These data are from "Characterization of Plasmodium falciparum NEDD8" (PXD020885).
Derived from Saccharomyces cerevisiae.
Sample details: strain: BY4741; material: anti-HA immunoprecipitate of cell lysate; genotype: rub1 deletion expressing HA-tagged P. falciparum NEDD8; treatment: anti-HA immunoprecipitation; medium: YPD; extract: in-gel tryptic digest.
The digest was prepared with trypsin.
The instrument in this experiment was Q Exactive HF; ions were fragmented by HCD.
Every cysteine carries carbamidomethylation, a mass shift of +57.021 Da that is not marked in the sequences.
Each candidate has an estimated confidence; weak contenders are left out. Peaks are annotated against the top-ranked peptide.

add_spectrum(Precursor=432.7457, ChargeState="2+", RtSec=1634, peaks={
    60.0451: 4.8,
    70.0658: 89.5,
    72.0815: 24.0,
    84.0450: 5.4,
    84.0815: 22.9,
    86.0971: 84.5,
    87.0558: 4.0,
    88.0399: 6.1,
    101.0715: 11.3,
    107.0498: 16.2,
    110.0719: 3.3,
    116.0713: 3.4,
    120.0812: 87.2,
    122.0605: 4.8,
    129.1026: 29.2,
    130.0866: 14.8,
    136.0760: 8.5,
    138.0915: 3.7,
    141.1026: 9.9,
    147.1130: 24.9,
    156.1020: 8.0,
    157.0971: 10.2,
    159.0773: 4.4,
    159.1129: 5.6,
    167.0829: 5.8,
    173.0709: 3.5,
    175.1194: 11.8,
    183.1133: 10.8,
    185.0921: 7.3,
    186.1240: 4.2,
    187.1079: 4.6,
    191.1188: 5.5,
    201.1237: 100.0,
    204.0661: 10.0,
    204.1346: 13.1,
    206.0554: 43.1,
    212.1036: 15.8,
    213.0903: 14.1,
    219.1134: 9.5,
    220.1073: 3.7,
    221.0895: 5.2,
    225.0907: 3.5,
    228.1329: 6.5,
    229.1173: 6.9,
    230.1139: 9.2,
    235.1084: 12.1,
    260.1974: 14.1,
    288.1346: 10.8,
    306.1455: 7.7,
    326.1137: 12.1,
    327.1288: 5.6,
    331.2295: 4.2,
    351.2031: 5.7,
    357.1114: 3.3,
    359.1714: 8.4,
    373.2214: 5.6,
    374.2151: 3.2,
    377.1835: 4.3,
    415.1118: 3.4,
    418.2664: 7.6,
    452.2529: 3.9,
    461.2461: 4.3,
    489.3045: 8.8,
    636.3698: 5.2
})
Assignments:
147.1130	y1
260.1974	y2
331.2295	y3
418.2664	y4
489.3045	y5
636.3698	y6
229.1173	b2
129.1026	y1-H2O
130.0866	y1-NH3
88.0399	a1
201.1237	a2
212.1036	internal ASA-H2O
230.1139	internal ASA
288.1346	internal FAS-H2O
306.1455	internal FAS
377.1835	internal FASA
60.0451	immonium S
84.0815	immonium K-NH3
86.0971	immonium L/I
120.0812	immonium F
Putative peptide: DLFASALK (prob. 99%)
Molecular formula: C40H65N9O12
Error: +1.8 ppm
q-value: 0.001
Organism: Saccharomyces cerevisiae
Precursor neutral mass: 863.477 Da
Order not shown by the fragments: D1-L2